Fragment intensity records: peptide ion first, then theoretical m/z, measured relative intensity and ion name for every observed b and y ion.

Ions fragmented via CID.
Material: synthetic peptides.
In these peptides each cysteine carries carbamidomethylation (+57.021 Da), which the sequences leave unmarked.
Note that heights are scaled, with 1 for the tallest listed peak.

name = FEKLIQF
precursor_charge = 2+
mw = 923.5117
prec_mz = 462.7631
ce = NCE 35
759.440[0.975] [b6]
631.381[1.000] [b5]
518.297[0.200] [b4]
407.229[0.325] [y3]
389.229[0.100] [y6++]
380.224[0.100] [b6++]
324.708[0.075] [y5++]
294.145[0.925] [y2]
277.118[0.025] [b2]
166.086[0.550] [y1]

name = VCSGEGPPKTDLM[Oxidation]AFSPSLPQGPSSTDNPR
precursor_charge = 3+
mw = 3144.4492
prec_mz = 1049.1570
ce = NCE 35
1990.925[0.060] [b19]
1693.756[0.120] [b16]
1606.724[0.060] [b15]
1539.740[0.120] [y15]
1486.176[0.020] [b29++]
1459.656[0.030] [b14]
1452.708[0.280] [y14]
1443.682[0.030] [y28++]
1437.650[0.060] [b28++]
1388.618[0.050] [b13]
1380.628[0.080] [b27++]
1371.656[0.050] [y26++]
1355.655[0.040] [y13]
1323.115[0.020] [b26++]
1307.134[0.040] [y25++]
1278.624[0.060] [y24++]
1272.591[0.040] [b25++]
1268.623[0.070] [y12]
1241.583[0.030] [b12]
1230.097[0.040] [y23++]
1229.075[0.020] [b24++]
1185.559[0.020] [b23++]
1181.571[0.040] [y22++]
1155.539[1.000] [y11]
1137.032[0.040] [b22++]
1128.499[0.040] [b11]
1108.522[0.060] [b21++]
1013.472[0.080] [b10]
1009.486[0.070] [y19++]
995.966[0.380] [b19++]
952.944[0.050] [y18++]
939.424[0.070] [b18++]
930.428[0.300] [y9]
912.424[0.040] [b9]
895.908[0.040] [b17++]
879.426[0.030] [y17++]
873.406[0.150] [y8]
847.382[0.160] [b16++]
843.908[0.030] [y16++]
803.866[0.100] [b15++]
784.329[0.020] [b8]
770.374[0.100] [y15++]
730.331[0.030] [b14++]
726.857[0.320] [y14++]
689.321[0.030] [y6]
634.815[0.030] [y12++]
621.295[0.020] [b12++]
602.289[0.030] [y5]
590.224[0.010] [b6]
578.273[0.330] [y11++]
533.202[0.020] [b5]
501.242[0.020] [y4]
386.215[0.050] [y3]

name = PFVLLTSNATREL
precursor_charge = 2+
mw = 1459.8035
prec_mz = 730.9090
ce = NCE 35
1216.690[0.060] [y11]
1200.674[0.149] [b11]
1117.621[0.104] [y10]
1044.572[0.075] [b10]
1004.537[0.194] [y9]
943.525[0.075] [b9]
891.453[0.313] [y8]
872.488[0.030] [b8]
790.405[0.299] [y7]
758.445[0.015] [b7]
703.373[1.000] [y6]
682.383[0.090] [y12++]
671.413[0.328] [b6]
665.362[0.880] [b12++]
608.848[0.164] [y11++]
600.840[0.269] [b11++]
589.330[0.090] [y5]
570.365[0.254] [b5]
559.314[0.149] [y10++]
518.293[0.119] [y4]
502.772[0.060] [y9++]
457.281[0.134] [b4]
446.230[0.030] [y8++]
417.246[0.104] [y3]
395.706[0.015] [y7++]
344.197[0.134] [b3]
261.145[0.030] [y2]
245.128[0.060] [b2]

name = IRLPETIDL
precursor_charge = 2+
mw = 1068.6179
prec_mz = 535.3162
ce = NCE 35
956.541[0.010] [y8]
938.531[0.260] [b8]
823.504[0.590] [b7]
800.440[0.070] [y7]
710.420[0.120] [b6]
687.356[0.050] [y6]
609.372[0.100] [b5]
478.774[0.020] [y8++]
469.769[1.000] [b8++]
461.261[0.360] [y4]
412.255[0.100] [b7++]
383.277[0.060] [b3]
360.213[0.030] [y3]
355.713[0.020] [b6++]
270.192[0.060] [b2]
247.129[0.290] [y2]

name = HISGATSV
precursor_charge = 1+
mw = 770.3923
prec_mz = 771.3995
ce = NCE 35
654.321[1.000] [b7]
634.341[0.280] [y7]
567.289[0.970] [b6]
521.257[0.890] [y6]
466.241[0.930] [b5]
395.204[0.100] [b4]
377.203[0.070] [y4]
338.182[0.130] [b3]
306.166[0.070] [y3]
251.150[0.440] [b2]

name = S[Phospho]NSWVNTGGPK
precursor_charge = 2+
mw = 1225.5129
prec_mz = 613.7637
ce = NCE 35
1080.415[0.010] [b10]
983.362[0.010] [b9]
945.479[0.130] [y9]
926.340[0.020] [b8]
869.319[0.030] [b7]
858.447[0.440] [y8]
768.271[0.030] [b6]
672.367[1.000] [y7]
654.228[0.210] [b5]
573.299[0.890] [y6]
555.160[0.220] [b4]
473.243[0.060] [y9++]
459.256[0.150] [y5]
429.727[0.050] [y8++]
369.081[0.120] [b3]
358.208[0.070] [y4]
301.187[0.080] [y3]
282.049[0.100] [b2]
244.166[0.080] [y2]

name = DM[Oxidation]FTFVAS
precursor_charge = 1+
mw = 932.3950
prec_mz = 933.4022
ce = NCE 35
828.360[1.000] [b7]
757.323[0.950] [b6]
671.340[0.030] [y6]
658.254[0.100] [b5]
524.271[0.020] [y5]
511.186[0.030] [b4]
410.138[0.010] [b3]

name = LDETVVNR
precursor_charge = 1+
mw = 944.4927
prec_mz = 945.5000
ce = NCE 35
717.389[1.000] [y6]
657.345[0.010] [b6]
588.346[0.220] [y5]
558.277[0.020] [b5]
487.299[0.020] [y4]
388.230[0.010] [y3]

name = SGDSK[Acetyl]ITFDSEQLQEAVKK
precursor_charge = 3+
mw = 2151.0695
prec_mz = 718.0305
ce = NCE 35
1033.026[0.020] [y18++]
1004.515[0.130] [y17++]
993.452[0.010] [b9]
947.002[0.320] [y16++]
943.557[0.010] [y8]
903.486[0.290] [y15++]
878.425[0.010] [b8]
818.433[1.000] [y14++]
815.499[0.010] [y7]
761.891[0.880] [y13++]
711.367[0.090] [y12++]
702.414[0.030] [y6]
637.833[0.040] [y11++]
630.309[0.080] [b6]
605.267[0.020] [b11++]
580.320[0.070] [y10++]
574.356[0.010] [y5]
517.225[0.070] [b5]
445.313[0.010] [y4]
347.120[0.020] [b4]
260.088[0.020] [b3]

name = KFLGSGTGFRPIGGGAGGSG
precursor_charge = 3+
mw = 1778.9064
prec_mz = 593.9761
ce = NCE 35
852.944[0.077] [b19++]
826.413[0.046] [y19++]
809.428[1.000] [b18++]
780.918[0.677] [b17++]
752.879[0.938] [y18++]
748.399[0.015] [b8]
729.353[0.108] [y10]
716.888[0.169] [b15++]
688.378[0.123] [b14++]
659.867[0.092] [b13++]
632.300[0.169] [y9]
631.356[0.231] [b12++]
526.288[0.400] [b10++]
519.216[0.123] [y8]
462.194[0.031] [y7]
405.173[0.015] [y6]
277.114[0.015] [y4]
220.093[0.015] [y3]

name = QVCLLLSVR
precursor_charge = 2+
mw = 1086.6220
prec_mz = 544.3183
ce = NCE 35
959.571[0.020] [y8]
913.518[0.030] [b8]
860.502[0.420] [y7]
814.449[0.040] [b7]
727.417[0.110] [b6]
700.472[0.210] [y6]
614.333[0.060] [b5]
587.388[0.480] [y5]
501.249[0.100] [b4]
480.289[0.040] [y8++]
474.303[0.750] [y4]
430.755[0.120] [y7++]
388.165[0.030] [b3]
361.219[1.000] [y3]
274.187[0.130] [y2]
237.655[0.010] [y4++]
228.134[0.090] [b2]
175.119[0.050] [y1]

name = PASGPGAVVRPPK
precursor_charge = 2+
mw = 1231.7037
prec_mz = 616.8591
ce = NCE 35
1135.658[0.034] [y12]
1086.605[0.207] [b12]
1064.621[0.379] [y11]
989.553[0.103] [b11]
977.589[0.276] [y10]
920.568[0.621] [y9]
892.500[0.655] [b10]
823.515[0.207] [y8]
766.493[0.207] [y7]
736.399[0.172] [b9]
695.456[0.724] [y6]
637.330[0.172] [b8]
596.388[0.621] [y5]
568.333[0.310] [y12++]
543.806[0.276] [b12++]
538.262[0.310] [b7]
532.814[1.000] [y11++]
497.319[0.448] [y4]
495.280[0.103] [b11++]
489.298[0.310] [y10++]
467.225[0.069] [b6]
460.787[0.345] [y9++]
446.754[0.069] [b10++]
412.261[0.034] [y8++]
410.203[0.069] [b5]
348.232[0.034] [y6++]
341.218[0.414] [y3]
313.151[0.138] [b4]
256.129[0.138] [b3]
244.166[0.138] [y2]